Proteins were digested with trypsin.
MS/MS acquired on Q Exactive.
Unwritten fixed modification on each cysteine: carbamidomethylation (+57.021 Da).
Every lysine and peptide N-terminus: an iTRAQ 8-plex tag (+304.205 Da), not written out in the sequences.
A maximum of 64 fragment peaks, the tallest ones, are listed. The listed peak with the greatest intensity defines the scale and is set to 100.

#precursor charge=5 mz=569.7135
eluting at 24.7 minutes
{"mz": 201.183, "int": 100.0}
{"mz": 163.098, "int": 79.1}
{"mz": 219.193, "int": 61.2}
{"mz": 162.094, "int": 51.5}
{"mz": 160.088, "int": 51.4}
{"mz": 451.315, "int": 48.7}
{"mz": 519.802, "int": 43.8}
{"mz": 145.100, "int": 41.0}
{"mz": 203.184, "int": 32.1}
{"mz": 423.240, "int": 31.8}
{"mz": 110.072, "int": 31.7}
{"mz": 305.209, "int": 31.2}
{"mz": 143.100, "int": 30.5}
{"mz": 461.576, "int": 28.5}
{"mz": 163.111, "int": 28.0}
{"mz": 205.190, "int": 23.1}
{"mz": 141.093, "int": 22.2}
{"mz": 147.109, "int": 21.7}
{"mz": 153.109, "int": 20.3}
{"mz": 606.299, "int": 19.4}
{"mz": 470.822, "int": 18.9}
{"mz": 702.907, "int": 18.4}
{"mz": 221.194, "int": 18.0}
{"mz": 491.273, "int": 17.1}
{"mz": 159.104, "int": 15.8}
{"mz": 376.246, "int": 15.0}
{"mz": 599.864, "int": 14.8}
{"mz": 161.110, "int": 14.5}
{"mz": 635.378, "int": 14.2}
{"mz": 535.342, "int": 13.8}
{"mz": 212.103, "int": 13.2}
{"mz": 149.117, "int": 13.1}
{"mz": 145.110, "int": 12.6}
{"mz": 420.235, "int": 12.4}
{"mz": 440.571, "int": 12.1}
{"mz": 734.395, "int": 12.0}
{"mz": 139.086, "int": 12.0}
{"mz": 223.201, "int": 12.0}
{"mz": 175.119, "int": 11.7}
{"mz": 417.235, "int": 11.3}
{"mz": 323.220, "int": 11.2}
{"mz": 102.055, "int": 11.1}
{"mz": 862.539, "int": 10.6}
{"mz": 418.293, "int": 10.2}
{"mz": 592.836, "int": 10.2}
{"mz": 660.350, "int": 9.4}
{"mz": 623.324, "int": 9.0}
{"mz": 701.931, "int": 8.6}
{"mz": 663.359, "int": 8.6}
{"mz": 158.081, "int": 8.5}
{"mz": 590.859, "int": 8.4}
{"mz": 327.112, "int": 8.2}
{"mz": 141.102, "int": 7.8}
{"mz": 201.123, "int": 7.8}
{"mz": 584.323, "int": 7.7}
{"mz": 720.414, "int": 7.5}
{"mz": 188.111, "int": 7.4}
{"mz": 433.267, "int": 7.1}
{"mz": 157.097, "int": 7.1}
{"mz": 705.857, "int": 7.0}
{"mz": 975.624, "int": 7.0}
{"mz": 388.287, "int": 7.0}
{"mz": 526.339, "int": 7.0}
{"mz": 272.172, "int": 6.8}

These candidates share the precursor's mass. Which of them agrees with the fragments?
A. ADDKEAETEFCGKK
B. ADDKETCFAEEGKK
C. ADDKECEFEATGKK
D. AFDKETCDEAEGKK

Option B. b and y ions with a match: 7 for A, 10 for B, 7 for C and 5 for D.

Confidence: confident
Annotation: {"Imm-E": 102.055, "cleaved tag": 305.209, "b1": 376.246, "y1": 451.315, "y3++": 470.822, "b2": 491.273, "b4++": 519.802, "y4-H2O++": 526.339, "y4++": 535.342, "b5++": 584.323, "y5-H2O++": 590.859, "y5++": 599.864, "b3": 606.299, "y6++": 635.378, "b7-H2O++": 705.857}